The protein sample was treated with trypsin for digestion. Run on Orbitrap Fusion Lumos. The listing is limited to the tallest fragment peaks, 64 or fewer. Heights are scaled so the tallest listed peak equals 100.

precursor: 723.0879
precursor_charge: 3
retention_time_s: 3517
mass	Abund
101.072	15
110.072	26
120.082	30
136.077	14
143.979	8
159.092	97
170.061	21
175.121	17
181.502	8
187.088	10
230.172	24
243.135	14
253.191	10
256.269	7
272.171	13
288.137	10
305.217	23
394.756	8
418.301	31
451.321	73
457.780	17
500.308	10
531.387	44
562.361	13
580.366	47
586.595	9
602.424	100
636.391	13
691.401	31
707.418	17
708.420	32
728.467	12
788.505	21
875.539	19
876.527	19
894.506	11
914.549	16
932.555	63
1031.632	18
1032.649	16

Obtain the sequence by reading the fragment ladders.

Precursor m/z 723.0879, charge 3+, neutral mass 2166.242 Da.

y ladder from the C-terminus, baseline water + proton = 19.018:
y1 451.321: +432.303 = K(+304.21)
y2 580.366: +129.045 = E
y3 708.420: +128.054 = Q
y4 894.506: +186.086 = W
From: last y ion; to: whole peptide (MH+); difference: 1272.74 = a gap that this step does not resolve

b ions, from the N-terminus, starting at a proton (1.007):
b1 418.301: +417.294 = L/I with the terminal +304.21
b2 531.387: +113.086 = L/I
b3 602.424: +71.037 = A
b4 788.505: +186.081 = W
b5 875.539: +87.034 = S
b6 932.555: +57.016 = G
b7 1031.632: +99.077 = V

From b 1031.632, y 894.506 and the neutral mass: 242.12 = perhaps E + L/I, or N + Q (order unknown)

Combined: [TMTpro]-LLAWSGV[242.12 Da]WQEK[TMTpro]. These steps give only the mass of each gap. L is written for L/I.

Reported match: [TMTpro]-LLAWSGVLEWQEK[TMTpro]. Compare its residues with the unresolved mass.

Gap 242.12 -> LE (242.127)
The whole peptide comes to 2166.233 Da, against 2166.242 measured.

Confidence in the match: 99%
Fragment ions: [(101.072, "immonium Q"), (159.092, "immonium W"), (243.135, "LE internal"), (305.217, "cleaved tag"), (418.301, "b1"), (451.321, "y1"), (531.387, "b2"), (562.361, "y2-H2O"), (580.366, "y2"), (602.424, "b3"), (691.401, "y3-NH3"), (708.420, "y3"), (788.505, "b4"), (875.539, "b5"), (894.506, "y4"), (914.549, "b6-H2O"), (932.555, "b6"), (1031.632, "b7")]